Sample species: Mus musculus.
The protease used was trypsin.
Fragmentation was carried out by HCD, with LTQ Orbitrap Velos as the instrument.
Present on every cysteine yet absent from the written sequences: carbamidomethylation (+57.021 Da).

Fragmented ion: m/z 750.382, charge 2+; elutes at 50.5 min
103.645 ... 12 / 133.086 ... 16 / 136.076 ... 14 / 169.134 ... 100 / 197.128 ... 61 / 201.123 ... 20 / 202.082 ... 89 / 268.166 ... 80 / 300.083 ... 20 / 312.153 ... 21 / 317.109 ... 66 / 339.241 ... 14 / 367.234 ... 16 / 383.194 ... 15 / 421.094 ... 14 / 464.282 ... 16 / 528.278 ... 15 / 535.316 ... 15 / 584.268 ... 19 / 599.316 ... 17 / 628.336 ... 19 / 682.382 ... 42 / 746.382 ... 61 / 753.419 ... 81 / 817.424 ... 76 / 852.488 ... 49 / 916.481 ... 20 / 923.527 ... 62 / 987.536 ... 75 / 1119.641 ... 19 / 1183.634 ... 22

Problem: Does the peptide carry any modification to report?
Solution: Yes, modified as follows: oxidation on M12 and a heavy SILAC label on K14.

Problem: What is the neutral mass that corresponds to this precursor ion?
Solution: M = (m/z − 1.00728) × 2 = 1498.749 Da.

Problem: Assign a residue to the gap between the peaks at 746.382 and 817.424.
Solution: Gap 71.042: alanine (A), residue mass 71.037.

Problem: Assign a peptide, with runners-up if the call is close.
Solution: SNDPVAVAFADM[Oxidation]LK[Label:13C(6)]
Confidence: 0.99

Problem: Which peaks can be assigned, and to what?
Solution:
- internal PV-CO, 169.13
- b2, 202.08
- y7-CH4SO, 753.42
- internal PVA, 268.17
- y7, 817.42
- y9, 987.54
- b3, 317.11
- y9-CH4SO, 923.53
- y6, 746.38
- internal PV, 197.13
- y8-CH4SO, 852.49
- y6-CH4SO, 682.38
- y11, 1183.63
- internal DPV, 312.15
- y8, 916.48
- b3-NH3, 300.08
- b6, 584.27
- y5, 599.32
- internal PVAV, 367.23
- y4-CH4SO, 464.28
- y4, 528.28
- internal DPVA, 383.19
- y5-CH4SO, 535.32

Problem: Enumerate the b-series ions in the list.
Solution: b2, b3 and b6.

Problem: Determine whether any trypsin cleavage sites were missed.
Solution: No, none.

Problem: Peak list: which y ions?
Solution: y4, y5, y6, y7, y8, y9 and y11.